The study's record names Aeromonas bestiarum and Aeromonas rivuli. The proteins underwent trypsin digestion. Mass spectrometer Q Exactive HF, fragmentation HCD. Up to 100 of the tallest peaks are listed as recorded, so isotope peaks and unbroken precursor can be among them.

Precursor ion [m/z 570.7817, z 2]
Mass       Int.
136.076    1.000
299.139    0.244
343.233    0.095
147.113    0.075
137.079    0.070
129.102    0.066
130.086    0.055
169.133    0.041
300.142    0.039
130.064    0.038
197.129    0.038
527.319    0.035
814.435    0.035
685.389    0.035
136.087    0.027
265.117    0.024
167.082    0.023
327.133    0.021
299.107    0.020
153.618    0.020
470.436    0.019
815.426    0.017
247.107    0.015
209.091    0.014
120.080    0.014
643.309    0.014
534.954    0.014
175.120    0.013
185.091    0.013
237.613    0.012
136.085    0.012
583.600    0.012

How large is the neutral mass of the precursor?
1139.549 Da, i.e. (m/z − 1.00728) × 2.

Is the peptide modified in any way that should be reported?
No reportable modification.

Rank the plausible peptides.
YYEGTPSPVK
Chance of being right: 99%

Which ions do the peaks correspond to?
136.08 immonium Y
299.14 a2
343.23 y3
147.11 y1
137.08 immonium Y iso1
129.10 y1-H2O
130.09 y1-NH3
169.13 int(PV-CO)
300.14 a2 iso1
197.13 int(PV)
527.32 y5
814.44 y8
685.39 y7
167.08 int(PS-H2O)
327.13 b2
185.09 int(PS)

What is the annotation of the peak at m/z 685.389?
m/z 685.389 corresponds to y7, i.e. the last 7 residues (GTPSPVK), charge 1+.

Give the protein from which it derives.
Isocitrate dehydrogenase [NADP] (icd, A0A081LHQ2, Aeromonas caviae), residues 134 to 143; the same sequence is also encoded elsewhere (other genes: 2).

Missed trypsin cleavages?
Zero.